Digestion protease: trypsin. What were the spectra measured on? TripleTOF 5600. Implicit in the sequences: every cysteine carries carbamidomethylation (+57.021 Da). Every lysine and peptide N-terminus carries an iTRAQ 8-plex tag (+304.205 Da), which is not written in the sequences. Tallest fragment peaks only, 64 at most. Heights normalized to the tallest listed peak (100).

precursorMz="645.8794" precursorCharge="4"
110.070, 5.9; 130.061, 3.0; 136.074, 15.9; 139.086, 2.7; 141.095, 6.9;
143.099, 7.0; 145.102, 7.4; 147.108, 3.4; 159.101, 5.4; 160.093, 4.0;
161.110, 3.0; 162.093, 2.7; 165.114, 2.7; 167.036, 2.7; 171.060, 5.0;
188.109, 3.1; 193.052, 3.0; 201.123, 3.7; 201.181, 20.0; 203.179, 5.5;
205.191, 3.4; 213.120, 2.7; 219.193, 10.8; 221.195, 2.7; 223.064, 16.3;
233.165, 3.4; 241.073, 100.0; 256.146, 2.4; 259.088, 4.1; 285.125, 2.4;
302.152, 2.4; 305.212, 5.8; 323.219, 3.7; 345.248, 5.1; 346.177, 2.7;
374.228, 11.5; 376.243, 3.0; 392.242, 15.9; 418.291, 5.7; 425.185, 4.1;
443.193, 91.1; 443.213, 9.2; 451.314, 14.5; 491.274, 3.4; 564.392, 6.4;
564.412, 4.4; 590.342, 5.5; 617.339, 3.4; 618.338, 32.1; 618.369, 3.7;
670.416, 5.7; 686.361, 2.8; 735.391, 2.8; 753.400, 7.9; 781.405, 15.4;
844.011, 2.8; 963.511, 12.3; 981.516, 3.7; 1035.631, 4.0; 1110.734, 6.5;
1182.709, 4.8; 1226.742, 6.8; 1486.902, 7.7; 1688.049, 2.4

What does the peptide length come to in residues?
Length: 14 residues.

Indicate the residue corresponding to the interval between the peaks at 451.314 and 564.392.
The separation is 113.078, consistent with leucine or isoleucine (L/I) at residue mass 113.084.

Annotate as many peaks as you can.
m/z 451.31: y1 +K
m/z 564.39: y2 +L
m/z 1226.74: y5 +DDK
m/z 670.42: y6²⁺ +I
m/z 1486.90: y7 +F
m/z 844.01: y9²⁺ +SL
m/z 392.24: b1 +S
m/z 618.34: b3 +PE
m/z 781.41: b4 +Y
m/z 981.52: b6 +LS
m/z 963.51: b6-H2O
m/z 590.34: a3
m/z 753.40: a4
m/z 136.07: Y immonium
m/z 305.21: intact tag

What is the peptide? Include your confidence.
#1 SPEYLSLFIDDKLK [very high, 99%]

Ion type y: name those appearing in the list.
y1, y2, y5, y6, y7 and y9.

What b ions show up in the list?
b1, b3, b4 and b6.